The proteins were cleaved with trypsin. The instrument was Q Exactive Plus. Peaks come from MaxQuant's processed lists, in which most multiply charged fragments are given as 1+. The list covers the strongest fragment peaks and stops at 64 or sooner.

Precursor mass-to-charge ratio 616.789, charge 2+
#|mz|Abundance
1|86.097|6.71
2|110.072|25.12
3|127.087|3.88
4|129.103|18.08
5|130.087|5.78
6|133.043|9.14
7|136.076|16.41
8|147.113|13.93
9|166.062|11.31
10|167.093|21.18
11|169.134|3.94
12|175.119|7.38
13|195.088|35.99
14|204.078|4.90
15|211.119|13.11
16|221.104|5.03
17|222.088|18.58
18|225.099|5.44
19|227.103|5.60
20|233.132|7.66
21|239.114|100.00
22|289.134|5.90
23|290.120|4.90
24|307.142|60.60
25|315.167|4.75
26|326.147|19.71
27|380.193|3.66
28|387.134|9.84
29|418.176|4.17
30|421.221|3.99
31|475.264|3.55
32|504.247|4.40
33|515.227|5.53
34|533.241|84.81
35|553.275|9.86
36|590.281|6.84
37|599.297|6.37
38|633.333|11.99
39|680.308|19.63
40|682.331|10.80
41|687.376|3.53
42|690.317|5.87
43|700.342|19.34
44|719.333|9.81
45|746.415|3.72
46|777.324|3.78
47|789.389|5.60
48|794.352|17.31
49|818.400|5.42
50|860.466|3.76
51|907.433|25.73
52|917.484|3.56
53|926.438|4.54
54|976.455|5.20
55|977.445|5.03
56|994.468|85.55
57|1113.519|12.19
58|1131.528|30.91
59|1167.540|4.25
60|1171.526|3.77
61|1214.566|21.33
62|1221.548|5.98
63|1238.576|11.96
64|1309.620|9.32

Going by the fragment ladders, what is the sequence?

The precursor ion at m/z 616.789 carries charge 2+, so its neutral mass is 1231.563 Da.

Reading from the C-terminal end, the y series starts at water plus a proton (19.018):
y1 147.113: +128.095 = K
y2 307.142: +160.029 = C(+57.02)
y4 533.241: +226.099 = a gap consistent with E + P
y5 680.308: +147.067 = F
y6 794.352: +114.044 = N
y7 907.433: +113.081 = L/I
y8 994.468: +87.035 = S
y9 1131.528: +137.060 = H
Remainder from the last y ion to MH+: 101.04 = T

b ions in order from the N-terminus, measured from a proton (1.007):
b2 239.114: +238.107 = a gap consistent with H + T
b3 326.147: +87.033 = S
b5 553.275: +227.128 = a gap consistent with A + R, or L/I + N, or Q + V
b6 700.342: +147.067 = F
b8 926.438: +226.096 = a gap consistent with E + P
Interval from the last b ion to the full peptide (MH+ less H2O): 288.12 = a gap consistent with C(+57.02) + K

Together the steps give THSLNF{226.096}C(cam)K, with each open stretch written as its mass. Leu and Ile weigh the same, so both are written L.

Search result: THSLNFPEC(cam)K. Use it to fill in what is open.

- PE: calculated 226.095, observed 226.096
The whole peptide comes to 1231.566 Da, against 1231.563 measured.

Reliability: 0.99
Peaks accounted for:
86.097  Imm-L/I
110.072  Imm-H
129.103  y1-H2O+
130.087  y1-NH3+
133.043  Imm-C(cam)
147.113  y1+
211.119  a2+
221.104  b2-H2O+
225.099  internal HS
227.103  internal PE
239.114  b2+
289.134  y2-H2O+
290.120  y2-NH3+
307.142  y2+
315.167  internal SLN
326.147  b3+
387.134  internal PEC(cam)
418.176  y3-H2O+
421.221  b4-H2O+
515.227  y4-H2O+
533.241  y4+
553.275  b5+
680.308  y5+
682.331  b6-H2O+
700.342  b6+
777.324  y6-NH3+
794.352  y6+
907.433  y7+
926.438  b8+
976.455  y8-H2O+
977.445  y8-NH3+
994.468  y8+
1113.519  y9-H2O+
1131.528  y9+